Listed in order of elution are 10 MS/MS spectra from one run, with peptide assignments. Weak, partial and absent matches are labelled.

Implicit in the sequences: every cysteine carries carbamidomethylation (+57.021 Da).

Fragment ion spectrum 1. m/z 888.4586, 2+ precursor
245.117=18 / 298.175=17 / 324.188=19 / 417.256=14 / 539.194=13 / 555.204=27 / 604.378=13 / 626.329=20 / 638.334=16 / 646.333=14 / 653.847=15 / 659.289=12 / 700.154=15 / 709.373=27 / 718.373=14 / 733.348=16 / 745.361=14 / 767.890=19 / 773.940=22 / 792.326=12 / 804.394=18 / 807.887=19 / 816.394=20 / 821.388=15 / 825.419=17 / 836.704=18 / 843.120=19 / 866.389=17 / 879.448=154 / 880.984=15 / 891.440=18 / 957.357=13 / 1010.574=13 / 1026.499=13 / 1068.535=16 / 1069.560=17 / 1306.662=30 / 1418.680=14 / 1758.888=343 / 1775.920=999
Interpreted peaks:
mz,ion
417.256,y3
1068.535,y10
1306.662,y12
767.890,y14(2+)
1418.680,y13-NH3
324.188,b3-NH3
804.394,b8-H2O
879.448,parent-H2O(2+)
1775.920,parent
Rank 1: QIVETHGGTVHAENRK 90%

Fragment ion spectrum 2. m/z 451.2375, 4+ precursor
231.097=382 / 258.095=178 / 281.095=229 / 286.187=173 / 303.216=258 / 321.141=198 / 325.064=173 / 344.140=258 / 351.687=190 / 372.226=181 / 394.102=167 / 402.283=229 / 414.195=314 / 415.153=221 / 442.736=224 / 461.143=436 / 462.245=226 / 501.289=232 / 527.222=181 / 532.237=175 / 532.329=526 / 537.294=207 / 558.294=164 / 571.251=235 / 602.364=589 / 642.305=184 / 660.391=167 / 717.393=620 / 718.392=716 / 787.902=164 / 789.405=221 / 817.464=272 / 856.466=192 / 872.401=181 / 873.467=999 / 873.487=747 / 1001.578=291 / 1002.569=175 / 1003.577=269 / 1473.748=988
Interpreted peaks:
mz,ion
303.216,y2
402.283,y3
602.364,y5
717.393,y6
873.487,y8
1001.578,y9
501.289,y9(2+)
372.226,y10(3+)
1473.748,y13
787.902,y14(2+)
286.187,y2-NH3
856.466,y8-NH3
Rank 1: AGVTEDDLKGVDAEVKR 99%

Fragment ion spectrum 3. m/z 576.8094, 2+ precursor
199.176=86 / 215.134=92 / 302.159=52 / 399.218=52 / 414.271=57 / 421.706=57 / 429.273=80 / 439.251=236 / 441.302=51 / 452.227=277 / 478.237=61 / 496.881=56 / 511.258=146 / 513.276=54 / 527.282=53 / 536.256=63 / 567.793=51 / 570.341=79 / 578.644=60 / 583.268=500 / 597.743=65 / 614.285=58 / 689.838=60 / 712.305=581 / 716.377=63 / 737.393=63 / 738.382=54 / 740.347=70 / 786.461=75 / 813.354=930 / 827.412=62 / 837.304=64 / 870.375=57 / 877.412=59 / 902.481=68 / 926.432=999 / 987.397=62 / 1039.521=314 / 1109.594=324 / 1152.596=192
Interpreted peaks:
mz,ion
452.227,y4
583.268,y5
712.305,y6
813.354,y7
926.432,y8
1039.521,y9
441.302,b4
570.341,b5
511.258,y9-H2O(2+)
567.793,parent-H2O(2+)
1152.596,parent
Rank 1: ILITEMGGYR 99%

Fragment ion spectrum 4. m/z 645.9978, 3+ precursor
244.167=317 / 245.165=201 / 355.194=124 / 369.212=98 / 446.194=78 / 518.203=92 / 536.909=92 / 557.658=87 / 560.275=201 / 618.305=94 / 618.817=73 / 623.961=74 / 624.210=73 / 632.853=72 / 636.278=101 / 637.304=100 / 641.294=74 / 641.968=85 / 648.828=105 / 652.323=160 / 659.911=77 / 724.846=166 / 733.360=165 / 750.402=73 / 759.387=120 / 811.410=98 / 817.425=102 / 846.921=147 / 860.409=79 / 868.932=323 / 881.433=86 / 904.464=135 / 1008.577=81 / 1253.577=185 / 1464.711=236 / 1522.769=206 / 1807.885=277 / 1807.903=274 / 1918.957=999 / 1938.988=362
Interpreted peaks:
mz,ion
244.167,y2
1522.769,y13
811.410,y14(2+)
868.932,y15(2+)
1807.885,y16
904.464,y16(2+)
560.275,b10(2+)
1464.711,b13
846.921,b15(2+)
355.194,y3-H2O
860.409,y15-NH3(2+)
Rank 1: KADVTAFDRDLMTVEPK 90%

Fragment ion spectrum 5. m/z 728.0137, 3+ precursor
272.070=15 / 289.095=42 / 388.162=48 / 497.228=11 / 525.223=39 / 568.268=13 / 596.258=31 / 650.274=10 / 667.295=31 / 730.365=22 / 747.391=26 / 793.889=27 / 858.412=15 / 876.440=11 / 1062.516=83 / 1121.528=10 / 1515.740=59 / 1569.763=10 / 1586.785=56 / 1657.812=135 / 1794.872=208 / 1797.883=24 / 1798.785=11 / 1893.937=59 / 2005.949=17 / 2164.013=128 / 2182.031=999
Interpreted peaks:
mz,ion
747.391,y6
876.440,y7
1062.516,y8
1515.740,y12
1586.785,y13
793.889,y13(2+)
1657.812,y14
1794.872,y15
1893.937,y16
289.095,b2
388.162,b3
525.223,b4
596.258,b5
667.295,b6
730.365,y6-NH3
858.412,y7-H2O
1569.763,y13-NH3
272.070,b2-NH3
650.274,b6-NH3
497.228,a4
568.268,a5
2182.031,parent
Rank 1: CQVHAAPQIDWEAMVDRR 90%

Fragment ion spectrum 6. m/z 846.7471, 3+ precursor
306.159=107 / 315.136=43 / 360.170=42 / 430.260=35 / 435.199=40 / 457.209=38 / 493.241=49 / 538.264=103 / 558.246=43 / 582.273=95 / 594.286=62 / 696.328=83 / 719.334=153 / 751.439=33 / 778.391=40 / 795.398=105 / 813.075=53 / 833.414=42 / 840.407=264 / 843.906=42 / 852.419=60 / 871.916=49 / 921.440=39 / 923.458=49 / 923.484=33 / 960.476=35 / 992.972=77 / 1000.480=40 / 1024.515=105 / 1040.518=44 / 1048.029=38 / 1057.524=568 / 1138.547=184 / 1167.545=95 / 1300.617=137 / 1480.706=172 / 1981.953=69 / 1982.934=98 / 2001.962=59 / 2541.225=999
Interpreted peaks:
mz,ion
306.159,y2
435.199,y3
582.273,y4
719.334,y5
360.170,y5(2+)
960.476,y7
1057.524,y8
1300.617,y10
871.916,y16(2+)
921.440,y17(2+)
1000.480,y19(2+)
1040.518,y8-NH3
1981.953,y19-H2O
1982.934,y19-NH3
1048.029,y20-H2O(2+)
Rank 1: [Gln->pyro-Glu]-QGEQLGTVGATGGVNEPQLHFEMR 90%

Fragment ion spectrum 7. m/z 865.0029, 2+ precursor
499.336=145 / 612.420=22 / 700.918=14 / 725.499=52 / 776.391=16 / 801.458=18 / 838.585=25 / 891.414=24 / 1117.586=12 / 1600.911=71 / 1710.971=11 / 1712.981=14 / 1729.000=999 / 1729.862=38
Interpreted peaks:
mz,ion
499.336,y4
612.420,y5
725.499,y6
838.585,y7
700.918,y12(2+)
1600.911,y14
776.391,b8
891.414,b9
1117.586,b11
1729.000,parent
Rank 1: AGISFGKDDIIIPVRK 90%

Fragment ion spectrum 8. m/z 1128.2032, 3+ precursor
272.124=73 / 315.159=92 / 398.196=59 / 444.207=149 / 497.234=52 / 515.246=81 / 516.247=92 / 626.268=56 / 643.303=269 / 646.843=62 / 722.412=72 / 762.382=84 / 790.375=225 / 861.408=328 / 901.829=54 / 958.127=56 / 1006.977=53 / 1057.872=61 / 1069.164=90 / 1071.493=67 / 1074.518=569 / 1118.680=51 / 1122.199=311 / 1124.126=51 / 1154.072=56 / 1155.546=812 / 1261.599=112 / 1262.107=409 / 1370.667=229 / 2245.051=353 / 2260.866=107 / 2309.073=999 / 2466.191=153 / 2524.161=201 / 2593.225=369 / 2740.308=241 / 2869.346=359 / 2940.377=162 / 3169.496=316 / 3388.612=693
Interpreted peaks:
mz,ion
722.412,y6
646.843,y11(2+)
2309.073,y21
1261.599,y24(2+)
2593.225,y25
2740.308,y26
272.124,b3
444.207,b5
515.246,b6
643.303,b7
790.375,b8
861.408,b9
1074.518,b12
497.234,b6-H2O
1122.199,parent-H2O(3+)
Rank 1: DVGATAQFAGGVPAMCDGVTQGRPGMELSLFSR 90%

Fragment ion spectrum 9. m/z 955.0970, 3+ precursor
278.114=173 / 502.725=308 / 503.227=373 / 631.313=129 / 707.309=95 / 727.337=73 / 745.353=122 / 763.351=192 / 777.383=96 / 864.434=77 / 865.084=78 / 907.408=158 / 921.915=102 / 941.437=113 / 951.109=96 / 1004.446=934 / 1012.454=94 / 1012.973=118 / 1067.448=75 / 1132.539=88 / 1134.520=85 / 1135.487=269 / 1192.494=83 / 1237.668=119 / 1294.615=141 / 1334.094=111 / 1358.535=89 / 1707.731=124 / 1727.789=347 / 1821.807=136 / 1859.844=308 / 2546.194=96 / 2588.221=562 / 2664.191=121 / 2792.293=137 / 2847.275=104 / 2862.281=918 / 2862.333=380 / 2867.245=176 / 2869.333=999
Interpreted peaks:
mz,ion
707.309,y6
907.408,y8
1004.446,y9
502.725,y9(2+)
1135.487,y10
1192.494,y11
1067.448,y19(2+)
2664.191,y24
2792.293,y25
727.337,b13(2+)
1859.844,b17
921.915,b17-NH3(2+)
503.227,y9(2+) iso1
Rank 1: AQGFNVLHPMGWDAFGMPAENAAM[Oxidation]ER 90%

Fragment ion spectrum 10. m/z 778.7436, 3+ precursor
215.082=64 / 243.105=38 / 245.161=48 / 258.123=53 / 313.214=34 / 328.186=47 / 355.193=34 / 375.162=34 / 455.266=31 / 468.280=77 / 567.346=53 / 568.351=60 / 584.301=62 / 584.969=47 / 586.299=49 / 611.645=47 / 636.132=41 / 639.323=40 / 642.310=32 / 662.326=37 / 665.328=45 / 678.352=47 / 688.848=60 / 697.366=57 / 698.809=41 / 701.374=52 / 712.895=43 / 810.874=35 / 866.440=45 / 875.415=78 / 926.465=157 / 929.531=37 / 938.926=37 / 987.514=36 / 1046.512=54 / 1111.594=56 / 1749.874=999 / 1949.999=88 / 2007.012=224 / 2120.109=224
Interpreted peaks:
mz,ion
1749.874,y15
1949.999,y17
2007.012,y18
2120.109,y19
866.440,y15-H2O(2+)
468.280,b5-H2O
567.346,b6-H2O
Rank 1: ITLGTVPNYVPMAFLAAEDRR 60% / other 40%

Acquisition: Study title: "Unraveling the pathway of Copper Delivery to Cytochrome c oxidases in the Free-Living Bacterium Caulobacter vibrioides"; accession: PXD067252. The sample was taken from Caulobacter vibrioides NA1000. Conditions of this sample: strain: NA1000; material: whole cells. The proteins had been digested by trypsin. The mass spectrometer used for acquisition was timsTOF Pro.